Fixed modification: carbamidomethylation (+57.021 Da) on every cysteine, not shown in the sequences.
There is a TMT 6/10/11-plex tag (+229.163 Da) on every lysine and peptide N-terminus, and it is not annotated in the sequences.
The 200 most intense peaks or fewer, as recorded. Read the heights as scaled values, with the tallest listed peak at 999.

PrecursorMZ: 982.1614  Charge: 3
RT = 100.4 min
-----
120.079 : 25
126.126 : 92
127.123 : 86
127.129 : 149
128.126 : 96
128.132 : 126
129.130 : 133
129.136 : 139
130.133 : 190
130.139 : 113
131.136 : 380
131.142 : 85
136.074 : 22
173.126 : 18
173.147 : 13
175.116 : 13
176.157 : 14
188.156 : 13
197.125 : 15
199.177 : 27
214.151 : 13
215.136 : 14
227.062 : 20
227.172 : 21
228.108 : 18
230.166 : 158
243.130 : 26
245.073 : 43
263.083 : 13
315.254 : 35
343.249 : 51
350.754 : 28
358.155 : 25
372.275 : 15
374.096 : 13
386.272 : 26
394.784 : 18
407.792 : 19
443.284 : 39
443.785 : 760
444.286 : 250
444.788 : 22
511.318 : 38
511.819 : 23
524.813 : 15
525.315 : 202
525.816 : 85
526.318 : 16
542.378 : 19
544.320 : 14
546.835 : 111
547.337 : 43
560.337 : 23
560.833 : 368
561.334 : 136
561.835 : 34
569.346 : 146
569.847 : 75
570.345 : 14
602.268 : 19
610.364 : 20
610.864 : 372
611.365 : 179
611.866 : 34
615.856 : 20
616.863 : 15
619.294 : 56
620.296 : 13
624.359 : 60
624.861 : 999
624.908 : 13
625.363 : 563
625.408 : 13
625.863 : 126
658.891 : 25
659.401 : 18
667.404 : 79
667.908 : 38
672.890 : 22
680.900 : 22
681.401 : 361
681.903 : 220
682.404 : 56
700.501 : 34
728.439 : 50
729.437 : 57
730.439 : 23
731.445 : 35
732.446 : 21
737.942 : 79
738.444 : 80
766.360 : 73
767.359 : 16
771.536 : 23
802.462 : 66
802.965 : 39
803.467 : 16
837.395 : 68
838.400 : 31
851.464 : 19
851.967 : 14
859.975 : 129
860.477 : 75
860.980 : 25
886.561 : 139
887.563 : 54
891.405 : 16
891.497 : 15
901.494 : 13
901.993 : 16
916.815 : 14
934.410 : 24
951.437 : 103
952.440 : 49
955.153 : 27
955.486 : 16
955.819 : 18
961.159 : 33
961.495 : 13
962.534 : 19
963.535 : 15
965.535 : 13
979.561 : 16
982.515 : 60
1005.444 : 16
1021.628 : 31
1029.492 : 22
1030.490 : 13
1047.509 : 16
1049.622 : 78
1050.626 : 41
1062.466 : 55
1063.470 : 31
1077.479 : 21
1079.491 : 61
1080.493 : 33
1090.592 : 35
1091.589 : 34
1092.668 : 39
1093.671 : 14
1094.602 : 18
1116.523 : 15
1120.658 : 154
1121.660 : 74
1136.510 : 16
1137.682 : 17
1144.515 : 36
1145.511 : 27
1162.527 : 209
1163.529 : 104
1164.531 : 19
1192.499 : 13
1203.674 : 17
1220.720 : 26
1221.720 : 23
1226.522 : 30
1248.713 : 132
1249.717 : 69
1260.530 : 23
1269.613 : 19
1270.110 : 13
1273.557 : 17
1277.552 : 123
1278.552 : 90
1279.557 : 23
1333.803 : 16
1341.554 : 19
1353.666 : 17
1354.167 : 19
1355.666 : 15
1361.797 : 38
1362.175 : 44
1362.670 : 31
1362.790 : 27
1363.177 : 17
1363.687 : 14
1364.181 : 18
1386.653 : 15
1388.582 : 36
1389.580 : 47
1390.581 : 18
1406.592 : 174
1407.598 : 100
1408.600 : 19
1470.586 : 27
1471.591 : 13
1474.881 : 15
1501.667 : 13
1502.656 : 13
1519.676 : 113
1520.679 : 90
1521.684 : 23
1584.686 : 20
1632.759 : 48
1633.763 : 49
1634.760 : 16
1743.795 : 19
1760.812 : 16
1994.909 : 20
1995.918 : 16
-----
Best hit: IKADYAQLLEDM[+15.9949]QNAFRSLED [very high, 99%]
Monoisotopic mass: 2943.5054 Da; Precursor mass error: -14.6 ppm; Bond coverage: 17 of 20; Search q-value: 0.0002; Species: Mus musculus; Residues whose order the peaks leave open: R17-L19, E20-D21
What each peak is:
120.08: F immonium
126.13: reporter ion
127.12: reporter ion
127.13: reporter ion
128.13: reporter ion
128.13: reporter ion
129.13: reporter ion
129.14: reporter ion
130.13: reporter ion
130.14: reporter ion
131.14: reporter ion
131.14: reporter ion
136.07: Y immonium
199.18: int. LL-CO
215.14: int. LE-CO
227.17: int. LL
230.17: intact tag
243.13: int. LE
245.07: y2-H2O
263.08: y2
315.25: a1
343.25: b1
350.75: b2++
358.16: y3-H2O
386.27: b3++
443.79: b4++
444.29: b4++ M+1
444.79: b4++ M+2
525.32: b5++
525.82: b5++ M+1
526.32: b5++ M+2
544.32: int. KAD
560.83: b6++
561.33: b6++ M+1
561.84: b6++ M+2
602.27: y5-NH3
615.86: b7-H2O++
619.29: y5
620.30: y5 M+1
624.86: b7++
625.36: b7++ M+1
625.86: b7++ M+2
672.89: b8-NH3++
681.40: b8++
681.90: b8++ M+1
682.40: b8++ M+2
700.50: b2
729.44: b9-NH3++
737.94: b9++
738.44: b9++ M+1
766.36: y6
767.36: y6 M+1
771.54: b3
802.46: b10++
802.97: b10++ M+1
803.47: b10++ M+2
837.40: y7
838.40: y7 M+1
851.46: b11-NH3++
851.97: b11-NH3++ M+1
859.98: b11++
860.48: b11++ M+1
860.98: b11++ M+2
886.56: b4
887.56: b4 M+1
934.41: y8-NH3
951.44: y8
952.44: y8 M+1
1021.63: a5
1049.62: b5
1050.63: b5 M+1
1062.47: y9-NH3
1063.47: y9-NH3 M+1
1079.49: y9
1080.49: y9 M+1
1092.67: a6
1093.67: a6 M+1
1120.66: b6
1121.66: b6 M+1
1162.53: y10-CH4SO
1163.53: y10-CH4SO M+1
1164.53: y10-CH4SO M+2
1220.72: a7
1221.72: a7 M+1
1226.52: y10
1248.71: b7
1249.72: b7 M+1
1277.55: y11-CH4SO
1278.55: y11-CH4SO M+1
1279.56: y11-CH4SO M+2
1333.80: a8
1341.55: y11
1361.80: b8
1362.79: b8 M+1
1406.59: y12-CH4SO
1407.60: y12-CH4SO M+1
1408.60: y12-CH4SO M+2
1470.59: y12
1471.59: y12 M+1
1474.88: b9
1519.68: y13-CH4SO
1520.68: y13-CH4SO M+1
1521.68: y13-CH4SO M+2
1632.76: y14-CH4SO
1633.76: y14-CH4SO M+1
1634.76: y14-CH4SO M+2
1760.81: y15-CH4SO
1994.91: y17-CH4SO
1995.92: y17-CH4SO M+1

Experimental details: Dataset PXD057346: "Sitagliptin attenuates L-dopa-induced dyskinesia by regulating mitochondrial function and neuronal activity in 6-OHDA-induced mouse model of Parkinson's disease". Species of origin: Mus musculus. Conditions of this sample: run type: fraction series; material: striatum; mixed conditions: vehicle + L-dopa and sitagliptin + L-dopa; fraction: fraction 05. The digesting enzyme was trypsin. Instrument used: Orbitrap Exploris 240. Fragmentation used: HCD.